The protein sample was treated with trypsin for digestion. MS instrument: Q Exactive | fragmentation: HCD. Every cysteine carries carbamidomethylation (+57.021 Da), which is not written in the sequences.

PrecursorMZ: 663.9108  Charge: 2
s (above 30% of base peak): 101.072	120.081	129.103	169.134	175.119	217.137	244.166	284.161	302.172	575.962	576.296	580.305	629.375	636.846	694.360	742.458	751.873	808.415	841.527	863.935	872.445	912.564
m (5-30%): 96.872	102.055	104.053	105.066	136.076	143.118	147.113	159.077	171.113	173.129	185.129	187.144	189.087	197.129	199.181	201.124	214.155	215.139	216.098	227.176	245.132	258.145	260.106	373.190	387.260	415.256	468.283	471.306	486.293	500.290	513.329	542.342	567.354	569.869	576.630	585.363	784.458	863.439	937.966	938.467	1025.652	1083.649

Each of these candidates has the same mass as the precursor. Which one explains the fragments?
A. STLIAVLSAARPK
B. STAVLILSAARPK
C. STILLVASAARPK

It's A: STLIAVLSAARPK.

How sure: high, 99%
Peaks accounted for: 129.103 is y1-H2O; 147.113 is y1; 189.087 is b2; 244.166 is y2; 284.161 is b3-H2O; 302.172 is b3; 387.260 is a4; 415.256 is b4; 468.283 is b5-H2O; 471.306 is y4; 486.293 is b5; 513.329 is y10++; 542.342 is y5; 567.354 is b6-H2O; 569.869 is y11++; 585.363 is b6; 629.375 is y6; 742.458 is y7; 841.527 is y8; 912.564 is y9; 1025.652 is y10; 1083.649 is b11